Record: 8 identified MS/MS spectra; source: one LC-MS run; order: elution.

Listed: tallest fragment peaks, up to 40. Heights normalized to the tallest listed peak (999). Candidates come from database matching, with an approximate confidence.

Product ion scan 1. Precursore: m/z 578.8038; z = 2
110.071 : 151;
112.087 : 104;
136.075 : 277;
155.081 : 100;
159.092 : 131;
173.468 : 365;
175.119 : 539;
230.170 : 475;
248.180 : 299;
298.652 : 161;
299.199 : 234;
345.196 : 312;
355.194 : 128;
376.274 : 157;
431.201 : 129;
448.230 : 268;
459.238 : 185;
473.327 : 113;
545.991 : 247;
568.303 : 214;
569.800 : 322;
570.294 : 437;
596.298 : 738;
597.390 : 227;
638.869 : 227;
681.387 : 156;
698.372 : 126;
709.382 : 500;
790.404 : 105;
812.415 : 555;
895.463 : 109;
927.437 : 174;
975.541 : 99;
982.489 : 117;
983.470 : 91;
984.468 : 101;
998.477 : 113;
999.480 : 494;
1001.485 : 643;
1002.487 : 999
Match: [+229.1629]-DNHIWSR
Posterior probability: 99%
Peak identities: 110.071 (imm(H)) | 112.087 (imm(R-NH3)) | 159.092 (imm(W)) | 175.119 (y1) | 230.170 (whole tag) | 345.196 (b1) | 355.194 (b4 2+) | 431.201 (y3-NH3) | 448.230 (y3) | 459.238 (b2) | 568.303 (a3) | 569.800 (parent-H2O 2+) | 570.294 (parent-NH3 2+) | 596.298 (b3) | 681.387 (a4) | 698.372 (y5) | 709.382 (b4) | 812.415 (y6) | 895.463 (b5) | 982.489 (b6)

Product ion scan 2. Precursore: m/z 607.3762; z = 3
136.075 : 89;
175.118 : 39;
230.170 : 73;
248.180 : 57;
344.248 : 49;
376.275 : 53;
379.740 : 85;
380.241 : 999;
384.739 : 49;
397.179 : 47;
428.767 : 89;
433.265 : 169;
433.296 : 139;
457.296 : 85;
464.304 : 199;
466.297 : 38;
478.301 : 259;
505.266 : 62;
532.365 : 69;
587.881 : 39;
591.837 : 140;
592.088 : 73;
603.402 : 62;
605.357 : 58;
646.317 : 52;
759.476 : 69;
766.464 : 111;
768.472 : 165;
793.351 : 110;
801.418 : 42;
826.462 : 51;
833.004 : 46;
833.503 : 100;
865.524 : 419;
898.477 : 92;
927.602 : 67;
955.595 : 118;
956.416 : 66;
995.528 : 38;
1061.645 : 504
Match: [+229.1629]-K[+229.1629]GDPVPPVVQLGR
Posterior probability: 90%
Peak identities: 175.118 (y1) | 230.170 (whole tag) | 380.241 (b3 2+) | 384.739 (y7 2+) | 428.767 (b4 2+) | 433.265 (y8 2+) | 478.301 (b5 2+) | 759.476 (b3) | 768.472 (y7) | 865.524 (y8) | 927.602 (a5) | 955.595 (b5) | 1061.645 (y10)

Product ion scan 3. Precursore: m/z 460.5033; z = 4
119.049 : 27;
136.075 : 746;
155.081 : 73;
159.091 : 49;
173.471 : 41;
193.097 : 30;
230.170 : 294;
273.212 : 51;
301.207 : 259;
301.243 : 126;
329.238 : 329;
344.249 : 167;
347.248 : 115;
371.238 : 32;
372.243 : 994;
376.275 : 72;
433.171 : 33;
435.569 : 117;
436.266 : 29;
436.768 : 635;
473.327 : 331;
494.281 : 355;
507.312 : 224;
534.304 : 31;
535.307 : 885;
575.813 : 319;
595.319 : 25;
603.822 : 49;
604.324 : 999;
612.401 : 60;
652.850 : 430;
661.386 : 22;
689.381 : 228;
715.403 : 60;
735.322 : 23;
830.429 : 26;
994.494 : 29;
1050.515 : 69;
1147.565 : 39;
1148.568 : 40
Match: [+229.1629]-AAYPGYDGWRPK[+229.1629]
Posterior probability: 99%
Peak identities: 136.075 (imm(Y)) | 155.081 (int. PG) | 159.091 (imm(W)) | 230.170 (whole tag) | 273.212 (a1) | 301.207 (b1) | 344.249 (a2) | 372.243 (b2) | 376.275 (y1) | 433.171 (int. PGYD) | 435.569 (y9 3+) | 436.768 (y5 2+) | 473.327 (y2) | 494.281 (y6 2+) | 507.312 (a3) | 535.307 (b3) | 575.813 (y7 2+) | 595.319 (y8-H2O 2+) | 604.324 (y8 2+) | 612.401 (y3-NH3) | 652.850 (y9 2+) | 661.386 (a5) | 689.381 (b5)

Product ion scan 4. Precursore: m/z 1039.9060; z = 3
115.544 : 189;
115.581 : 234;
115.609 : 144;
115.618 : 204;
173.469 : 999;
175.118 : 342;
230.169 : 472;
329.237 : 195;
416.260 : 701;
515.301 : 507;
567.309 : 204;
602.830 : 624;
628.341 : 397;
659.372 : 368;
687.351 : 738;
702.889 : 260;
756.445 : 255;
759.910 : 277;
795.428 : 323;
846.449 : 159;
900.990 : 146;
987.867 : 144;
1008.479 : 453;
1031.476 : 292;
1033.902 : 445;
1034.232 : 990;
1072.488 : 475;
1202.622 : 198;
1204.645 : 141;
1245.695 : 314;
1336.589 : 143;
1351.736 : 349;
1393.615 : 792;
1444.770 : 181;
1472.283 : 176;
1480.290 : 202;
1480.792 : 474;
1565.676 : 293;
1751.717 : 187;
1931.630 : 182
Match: [+229.1629]-K[+229.1629]EAC[+57.0215]WAISNATSGGLQK[+229.1629]PDQIR
Posterior probability: 90%
Peak identities: 175.118 (y1) | 230.169 (whole tag) | 416.260 (y3) | 567.309 (b5 2+) | 602.830 (b6 2+) | 628.341 (y5) | 659.372 (b7 2+) | 702.889 (b8 2+) | 759.910 (b9 2+) | 795.428 (b10 2+) | 900.990 (y15 2+) | 1033.902 (parent-H2O 3+) | 1034.232 (parent-NH3 3+) | 1204.645 (b6) | 1245.695 (b17 2+) | 1351.736 (b19 2+)

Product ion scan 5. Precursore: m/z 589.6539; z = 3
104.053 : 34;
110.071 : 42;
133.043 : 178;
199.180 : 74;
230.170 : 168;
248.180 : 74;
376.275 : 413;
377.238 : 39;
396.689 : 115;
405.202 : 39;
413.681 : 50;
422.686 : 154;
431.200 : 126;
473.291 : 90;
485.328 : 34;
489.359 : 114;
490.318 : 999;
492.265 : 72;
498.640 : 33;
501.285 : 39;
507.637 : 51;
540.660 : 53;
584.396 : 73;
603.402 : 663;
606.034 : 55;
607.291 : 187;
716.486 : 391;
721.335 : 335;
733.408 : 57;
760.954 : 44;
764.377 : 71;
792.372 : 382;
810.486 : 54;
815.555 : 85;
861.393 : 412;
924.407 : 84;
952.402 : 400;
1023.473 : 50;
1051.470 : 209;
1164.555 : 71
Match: [+229.1629]-FDDNAC[+57.0215]VLINK[+229.1629]
Posterior probability: 99%
Peak identities: 133.043 (imm(C(cam))) | 230.170 (whole tag) | 376.275 (y1) | 377.238 (b1) | 473.291 (y2-NH3) | 490.318 (y2) | 492.265 (b2) | 603.402 (y3) | 607.291 (b3) | 716.486 (y4) | 721.335 (b4) | 764.377 (a5) | 792.372 (b5) | 815.555 (y5) | 924.407 (a6) | 952.402 (b6) | 1023.473 (a7) | 1051.470 (b7) | 1164.555 (b8)

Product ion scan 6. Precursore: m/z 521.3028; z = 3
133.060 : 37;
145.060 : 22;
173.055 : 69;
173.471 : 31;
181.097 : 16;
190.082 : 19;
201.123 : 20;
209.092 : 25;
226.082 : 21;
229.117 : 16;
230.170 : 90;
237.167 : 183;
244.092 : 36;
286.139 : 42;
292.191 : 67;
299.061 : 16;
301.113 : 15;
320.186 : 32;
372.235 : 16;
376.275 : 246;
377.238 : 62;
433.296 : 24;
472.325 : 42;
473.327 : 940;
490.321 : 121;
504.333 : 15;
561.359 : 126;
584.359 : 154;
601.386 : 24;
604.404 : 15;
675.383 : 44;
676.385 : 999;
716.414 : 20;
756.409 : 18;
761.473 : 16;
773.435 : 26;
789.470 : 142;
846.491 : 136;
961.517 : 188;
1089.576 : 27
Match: [+229.1629]-FLADLGDQPK[+229.1629]
Posterior probability: 99%
Peak identities: 145.060 (int. GD-CO) | 173.055 (int. GD) | 201.123 (int. DL-CO) | 229.117 (int. DL) | 230.170 (whole tag) | 237.167 (y2 2+) | 244.092 (int. DQ) | 286.139 (int. DLG) | 301.113 (int. GDQ) | 376.275 (y1) | 377.238 (b1) | 473.327 (y2) | 490.321 (b2) | 561.359 (b3) | 584.359 (y3-NH3) | 601.386 (y3) | 676.385 (b4) | 716.414 (y4) | 756.409 (y5-NH3) | 761.473 (a5) | 773.435 (y5) | 789.470 (b5) | 846.491 (b6) | 961.517 (b7) | 1089.576 (b8)

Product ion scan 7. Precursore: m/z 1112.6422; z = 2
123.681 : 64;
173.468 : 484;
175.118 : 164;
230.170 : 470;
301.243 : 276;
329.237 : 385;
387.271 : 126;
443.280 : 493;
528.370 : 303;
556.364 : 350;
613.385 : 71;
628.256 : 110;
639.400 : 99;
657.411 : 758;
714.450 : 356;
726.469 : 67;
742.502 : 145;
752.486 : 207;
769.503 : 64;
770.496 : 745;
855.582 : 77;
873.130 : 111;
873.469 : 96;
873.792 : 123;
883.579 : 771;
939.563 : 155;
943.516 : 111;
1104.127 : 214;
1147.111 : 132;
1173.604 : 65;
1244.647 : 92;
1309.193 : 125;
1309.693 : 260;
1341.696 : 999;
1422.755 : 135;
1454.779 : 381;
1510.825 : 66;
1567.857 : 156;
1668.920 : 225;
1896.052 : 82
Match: [+229.1629]-VNITILPATENDVVEIVR
Posterior probability: 99%
Peak identities: 175.118 (y1) | 230.170 (whole tag) | 301.243 (a1) | 329.237 (b1) | 387.271 (y3) | 443.280 (b2) | 528.370 (a3) | 556.364 (b3) | 628.256 (int. PATEND) | 639.400 (b4-H2O) | 657.411 (b4) | 714.450 (y6) | 742.502 (a5) | 752.486 (b5-H2O) | 770.496 (b5) | 855.582 (a6) | 883.579 (b6) | 943.516 (y8) | 1104.127 (parent-NH3 2+) | 1173.604 (y10) | 1244.647 (y11) | 1341.696 (y12) | 1454.779 (y13) | 1510.825 (b12) | 1567.857 (y14) | 1668.920 (y15) | 1896.052 (y17)

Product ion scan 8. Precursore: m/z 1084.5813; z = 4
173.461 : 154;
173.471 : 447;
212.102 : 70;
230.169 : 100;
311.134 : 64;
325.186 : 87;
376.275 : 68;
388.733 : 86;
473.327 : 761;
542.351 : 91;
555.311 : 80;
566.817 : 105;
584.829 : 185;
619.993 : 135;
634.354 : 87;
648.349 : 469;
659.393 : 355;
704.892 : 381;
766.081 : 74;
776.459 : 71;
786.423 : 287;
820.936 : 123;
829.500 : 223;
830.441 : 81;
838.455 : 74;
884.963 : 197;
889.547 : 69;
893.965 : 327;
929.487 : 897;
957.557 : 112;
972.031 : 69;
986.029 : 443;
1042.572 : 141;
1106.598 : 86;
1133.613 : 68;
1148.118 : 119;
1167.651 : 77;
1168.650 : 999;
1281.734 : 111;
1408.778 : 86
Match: [+229.1629]-ALQPHIENYIYSQAILQTVSNPSGSLLPNGAGLGEPK[+229.1629]
Posterior probability: 90%
Peak identities: 212.102 (int. NP) | 230.169 (whole tag) | 325.186 (int. LPN) | 376.275 (y1) | 388.733 (b5 2+) | 473.327 (y2) | 542.351 (b3) | 555.311 (int. PSGSLL) | 566.817 (b8 2+) | 584.829 (y10 2+) | 648.349 (b9 2+) | 659.393 (y4) | 704.892 (b10 2+) | 776.459 (b5) | 786.423 (b11 2+) | 820.936 (b12-H2O 2+) | 829.500 (y6) | 884.963 (b13-H2O 2+) | 889.547 (b6) | 893.965 (b13 2+) | 929.487 (b14 2+) | 957.557 (y8) | 986.029 (b15 2+) | 1042.572 (b16 2+) | 1106.598 (b17 2+) | 1148.118 (b18-H2O 2+) | 1168.650 (y10) | 1281.734 (y11) | 1408.778 (b10)

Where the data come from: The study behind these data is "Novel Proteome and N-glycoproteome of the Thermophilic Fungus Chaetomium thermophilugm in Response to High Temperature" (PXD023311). The biological source of the sample is Thermochaetoides thermophila. Sample conditions: strain: CGMCC 3.17990; material: mycelium; medium: CCM medium; time: 3 days growth; temperature: 30, 50 and 55 °C mixed in one TMT set; fraction: 2. Proteins were subjected to digestion with trypsin. Spectra were recorded on Q Exactive Plus using HCD fragmentation.